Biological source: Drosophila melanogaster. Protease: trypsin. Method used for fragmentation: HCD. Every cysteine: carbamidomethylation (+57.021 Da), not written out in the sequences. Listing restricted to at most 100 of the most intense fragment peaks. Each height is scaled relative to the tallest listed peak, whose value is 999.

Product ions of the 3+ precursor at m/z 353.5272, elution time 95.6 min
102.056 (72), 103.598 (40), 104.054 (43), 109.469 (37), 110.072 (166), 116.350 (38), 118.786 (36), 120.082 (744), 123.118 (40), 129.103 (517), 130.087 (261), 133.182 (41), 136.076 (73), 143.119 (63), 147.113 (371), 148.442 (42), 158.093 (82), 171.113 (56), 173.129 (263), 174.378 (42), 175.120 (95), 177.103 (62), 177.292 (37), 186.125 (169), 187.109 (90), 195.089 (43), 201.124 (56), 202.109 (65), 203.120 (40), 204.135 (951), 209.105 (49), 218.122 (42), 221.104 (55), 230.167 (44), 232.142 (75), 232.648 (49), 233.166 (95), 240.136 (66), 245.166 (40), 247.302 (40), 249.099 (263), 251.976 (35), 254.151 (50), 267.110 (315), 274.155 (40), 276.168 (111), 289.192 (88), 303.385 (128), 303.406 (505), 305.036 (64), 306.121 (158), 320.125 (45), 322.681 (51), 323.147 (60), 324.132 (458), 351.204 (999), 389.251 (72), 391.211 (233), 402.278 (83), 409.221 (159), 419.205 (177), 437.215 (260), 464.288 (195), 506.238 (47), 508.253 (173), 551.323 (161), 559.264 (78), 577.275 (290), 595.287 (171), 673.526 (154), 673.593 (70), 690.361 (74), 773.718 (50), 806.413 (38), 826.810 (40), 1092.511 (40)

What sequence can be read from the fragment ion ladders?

Neutral mass 1057.560 Da (precursor m/z 353.5272, 3+).

From the C-terminus, the y series, with water plus one proton (19.018) as its origin:
y1 147.113: +128.095 = K
y2 204.135: +57.022 = G
y3 351.204: +147.069 = F
y4 464.288: +113.084 = L/I
y5 551.323: +87.035 = S
Delta (MH+ - last y): 507.24 = an open gap

Beginning at a proton (1.007), read the b ions from the N-terminus:
b2 267.110: +266.103 = maybe E + H; order not shown
b3 324.132: +57.022 = G
b4 437.215: +113.083 = L/I
b5 508.253: +71.038 = A
b6 595.287: +87.034 = S

So far the sequence reads [266.103]GLASLFGK, with masses in place of the unread parts. Read L as L or I.

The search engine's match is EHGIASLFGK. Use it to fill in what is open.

The gap of 266.103 is EH, calculated 266.102.
Total: 1057.556 Da calculated, 1057.560 Da from the precursor.

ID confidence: 0.99
Fragment assignments: 147.113 [y1], 204.135 [y2], 351.204 [y3], 464.288 [y4], 232.648 [y4++], 551.323 [y5], 267.110 [b2], 324.132 [b3], 437.215 [b4], 508.253 [b5], 595.287 [b6], 129.103 [y1-H2O], 130.087 [y1-NH3], 186.125 [y2-H2O], 187.109 [y2-NH3], 249.099 [b2-H2O], 306.121 [b3-H2O], 419.205 [b4-H2O], 577.275 [b6-H2O], 690.361 [b7-H2O], 102.056 [a1], 409.221 [a4], 143.119 [int(GI-CO)], 171.113 [int(GI)], 173.129 [int(SL-CO)], 195.089 [int(HG)], 201.124 [int(SL)], 110.072 [imm. H], 120.082 [imm. F]